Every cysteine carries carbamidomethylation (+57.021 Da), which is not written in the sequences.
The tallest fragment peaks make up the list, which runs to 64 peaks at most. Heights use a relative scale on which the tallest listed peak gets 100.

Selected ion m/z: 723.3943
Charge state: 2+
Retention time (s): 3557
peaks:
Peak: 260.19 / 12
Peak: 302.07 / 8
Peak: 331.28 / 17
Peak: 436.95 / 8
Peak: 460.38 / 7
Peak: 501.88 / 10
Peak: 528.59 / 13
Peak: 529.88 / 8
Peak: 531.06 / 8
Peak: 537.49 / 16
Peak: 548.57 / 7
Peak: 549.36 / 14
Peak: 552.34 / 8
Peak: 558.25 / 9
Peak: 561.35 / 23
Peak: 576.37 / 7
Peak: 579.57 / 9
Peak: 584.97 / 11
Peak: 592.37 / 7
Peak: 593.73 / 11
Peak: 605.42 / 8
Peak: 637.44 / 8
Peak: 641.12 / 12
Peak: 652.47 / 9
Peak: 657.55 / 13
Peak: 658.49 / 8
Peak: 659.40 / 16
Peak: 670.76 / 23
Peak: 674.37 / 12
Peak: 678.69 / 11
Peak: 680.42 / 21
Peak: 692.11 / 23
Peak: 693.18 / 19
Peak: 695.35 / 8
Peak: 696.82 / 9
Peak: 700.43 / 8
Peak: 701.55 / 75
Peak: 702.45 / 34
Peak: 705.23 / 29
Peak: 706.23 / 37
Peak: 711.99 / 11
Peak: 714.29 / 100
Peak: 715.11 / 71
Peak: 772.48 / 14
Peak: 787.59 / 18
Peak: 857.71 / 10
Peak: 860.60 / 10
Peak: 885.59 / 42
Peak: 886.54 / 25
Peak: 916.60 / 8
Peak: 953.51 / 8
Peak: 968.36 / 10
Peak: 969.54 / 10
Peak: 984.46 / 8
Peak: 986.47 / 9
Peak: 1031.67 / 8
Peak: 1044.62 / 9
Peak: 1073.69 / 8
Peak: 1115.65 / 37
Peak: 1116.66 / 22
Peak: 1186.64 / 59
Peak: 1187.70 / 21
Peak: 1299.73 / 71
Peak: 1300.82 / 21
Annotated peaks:
260.19	y2
331.28	y3
460.38	y4
561.35	y5
659.40	b5
674.37	y6
714.29	precursor-H2O++
772.48	b6
787.59	y7
885.59	b7
886.54	b7 isotope
916.60	y8
986.47	b8
1044.62	y9
1115.65	b9
1116.66	b9 isotope
1186.64	b10
1187.70	b10 isotope
1299.73	b11
1300.82	b11 isotope
Ranking: {"MNRQELITEALK": 0.99}
PTMs: none | Molecular formula: C61H108N18O20S | Mass error: +2.2 ppm | Matched intensity: 45% | Residues the ladder does not order: M1-R3

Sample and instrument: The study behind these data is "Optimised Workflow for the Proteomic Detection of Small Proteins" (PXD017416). The sample is from Bacillus subtilis subsp. subtilis str. 168. Protein cleavage by trypsin. Tandem mass spectra were obtained by CID. Fragment masses are of low resolution, good to about 0.5 m/z.